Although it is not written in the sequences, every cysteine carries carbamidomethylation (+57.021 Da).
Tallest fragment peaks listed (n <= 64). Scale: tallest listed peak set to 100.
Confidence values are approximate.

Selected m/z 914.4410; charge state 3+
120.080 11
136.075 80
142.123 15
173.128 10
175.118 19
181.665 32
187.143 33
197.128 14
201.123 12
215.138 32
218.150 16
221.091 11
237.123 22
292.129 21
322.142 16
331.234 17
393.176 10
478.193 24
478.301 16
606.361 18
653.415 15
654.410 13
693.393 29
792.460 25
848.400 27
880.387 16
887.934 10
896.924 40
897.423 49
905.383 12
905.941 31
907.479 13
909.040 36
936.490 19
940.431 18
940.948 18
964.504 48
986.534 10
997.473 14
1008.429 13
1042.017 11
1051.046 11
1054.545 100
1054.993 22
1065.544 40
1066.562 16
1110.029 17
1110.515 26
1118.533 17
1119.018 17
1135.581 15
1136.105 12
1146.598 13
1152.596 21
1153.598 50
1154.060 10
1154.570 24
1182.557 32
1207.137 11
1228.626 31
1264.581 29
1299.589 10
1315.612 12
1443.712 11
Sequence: LTYGAQDLSPHDSGAYTGDVSGAFLAK - near certain
Modifications: none | Calculated monoisotopic mass: 2740.2980 Da | Precursor mass error: +1.1 ppm | Backbone bonds with an ion: 18 of 26 | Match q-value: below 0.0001 | From protein: Triosephosphate isomerase (tpiA, P9WG43) | Location: 64-90 | Observed mass: 2740.301 Da
Marked peaks:
mz,ion
218.150,y2
331.234,y3
478.301,y4
606.361,y6
693.393,y7
792.460,y8
907.479,y9
964.504,y10
1065.544,y11
1228.626,y12
1443.712,y15
848.400,y17^2+
896.924,y18^2+
940.431,y19^2+
1118.533,y22^2+
1154.060,y23^2+
1182.557,y24^2+
215.138,b2
201.123,y2-NH3
197.128,b2-H2O
880.387,b17-H2O^2+
187.143,a2
221.091,int YG
292.129,int YGA
393.176,int TYGA
120.080,imm(F)
136.075,imm(Y)
897.423,y18^2+ 13C
1154.570,y23^2+ 13C

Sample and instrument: Sampled organism(s): Mycobacterium tuberculosis H37Rv. Digestion protease: trypsin. The mass spectrometer used for acquisition was Orbitrap Eclipse.